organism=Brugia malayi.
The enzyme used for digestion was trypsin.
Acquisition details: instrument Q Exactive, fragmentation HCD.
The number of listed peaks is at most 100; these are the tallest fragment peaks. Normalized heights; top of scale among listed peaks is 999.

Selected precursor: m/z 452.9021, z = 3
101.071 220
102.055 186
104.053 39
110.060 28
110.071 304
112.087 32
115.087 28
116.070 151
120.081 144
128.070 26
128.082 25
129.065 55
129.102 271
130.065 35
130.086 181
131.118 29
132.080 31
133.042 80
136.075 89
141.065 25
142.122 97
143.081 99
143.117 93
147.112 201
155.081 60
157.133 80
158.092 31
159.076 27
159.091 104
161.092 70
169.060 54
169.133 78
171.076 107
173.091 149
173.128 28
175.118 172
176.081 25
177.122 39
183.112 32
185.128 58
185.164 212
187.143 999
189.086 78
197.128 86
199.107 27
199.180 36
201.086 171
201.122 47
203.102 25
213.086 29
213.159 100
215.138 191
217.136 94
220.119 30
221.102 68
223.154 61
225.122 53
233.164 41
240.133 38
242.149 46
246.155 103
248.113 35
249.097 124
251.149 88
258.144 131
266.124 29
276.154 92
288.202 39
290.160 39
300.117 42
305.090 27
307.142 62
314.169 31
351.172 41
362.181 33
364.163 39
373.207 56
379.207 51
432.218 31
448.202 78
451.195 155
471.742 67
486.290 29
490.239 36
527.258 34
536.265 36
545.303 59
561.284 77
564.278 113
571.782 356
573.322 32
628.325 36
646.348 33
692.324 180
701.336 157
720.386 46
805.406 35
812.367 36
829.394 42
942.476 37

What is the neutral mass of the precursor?
Taking the proton mass 1.00728 off the m/z and then multiplying by 3 gives 1355.684 Da.

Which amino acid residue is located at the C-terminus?
K, lysine.

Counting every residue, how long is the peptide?
It has 12 residues.

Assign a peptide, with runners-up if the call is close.
TLAEIQHLSGC[Carbamidomethyl]K, 99%

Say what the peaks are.
* 101.071 = Imm-Q
* 102.055 = Imm-E
* 110.071 = Imm-H
* 129.102 = y1-H2O
* 130.086 = y1-NH3
* 133.042 = Imm-C(cam)
* 147.112 = y1
* 187.143 = a2
* 197.128 = b2-H2O
* 215.138 = b2
* 240.133 = int LSG-H2O
* 258.144 = int LSG
* 305.090 = int SGC[Carbamidomethyl]
* 307.142 = y2
* 314.169 = int LAE
* 351.172 = y6(2+)
* 364.163 = y3
* 379.207 = int IQH
* 451.195 = y4
* 471.742 = y8(2+)
* 527.258 = y9-H2O(2+)
* 536.265 = y9(2+)
* 564.278 = y5
* 571.782 = y10(2+)
* 628.325 = y11(2+)
* 701.336 = y6
* 812.367 = y7-NH3
* 829.394 = y7
* 942.476 = y8

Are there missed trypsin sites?
None present.

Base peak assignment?
m/z 187.143 is due to a2, that is, the first 2 residues (TL), charge 1+, minus CO.

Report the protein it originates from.
KH domain containing protein (Bma-nova-1, A0A4E9FP06), residues 516 to 527; the same sequence is also encoded elsewhere (other genes: 1).

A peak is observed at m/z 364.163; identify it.
The ion y3 accounts for m/z 364.163: the last 3 residues (GCK), charge 1+.